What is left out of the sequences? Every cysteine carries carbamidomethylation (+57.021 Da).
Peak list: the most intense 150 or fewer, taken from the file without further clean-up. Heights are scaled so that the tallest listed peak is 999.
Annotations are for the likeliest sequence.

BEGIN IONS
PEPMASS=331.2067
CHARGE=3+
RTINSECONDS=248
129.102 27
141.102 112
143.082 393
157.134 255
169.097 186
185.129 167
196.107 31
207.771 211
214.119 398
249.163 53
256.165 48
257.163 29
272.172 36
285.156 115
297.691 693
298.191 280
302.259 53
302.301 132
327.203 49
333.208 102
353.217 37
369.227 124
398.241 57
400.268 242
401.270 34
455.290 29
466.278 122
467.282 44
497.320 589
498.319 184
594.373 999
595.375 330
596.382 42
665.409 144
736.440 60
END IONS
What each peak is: y3 +PRK at 400.268, y4 +P at 497.320, y4++ at 249.163, y5 +P at 594.373, y5++ at 297.691, y6 +A at 665.409, y6++ at 333.208, y7 +A at 736.440, b2 +LA at 185.129, b3 +A at 256.165, b4 +A at 327.203, b5 +A at 398.241, y1-H2O at 129.102, a2 at 157.134, int. AP-CO at 141.102, int. AA at 143.082, int. AP at 169.097, int. AAA at 214.119, int. AAAA at 285.156, y5++ iso1 at 298.191, y3 iso1 at 401.270, y4 iso1 at 498.319, y5 iso1 at 595.375, y5 iso2 at 596.382
Top hit: LAAAAPPPRK
Reliability: 0.99
Lower-ranked matches: -
Formula: C45H78N14O11; Mass error: +0.8 ppm; Explained intensity: 87%; Cleavages seen: 6 of 9; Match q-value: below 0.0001; Protein match: Periaxin (PRX, Q9BXM0); Protein positions: 207-216; Protein's organism: Homo sapiens; Measured neutral mass: 990.598 Da

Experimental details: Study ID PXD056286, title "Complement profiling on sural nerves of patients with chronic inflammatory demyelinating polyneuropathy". The sample was sourced from Homo sapiens. Experimental condition: material: sural nerve. Protein digestion was performed with trypsin. The instrument was Q Exactive HF, and the fragmentation method was HCD.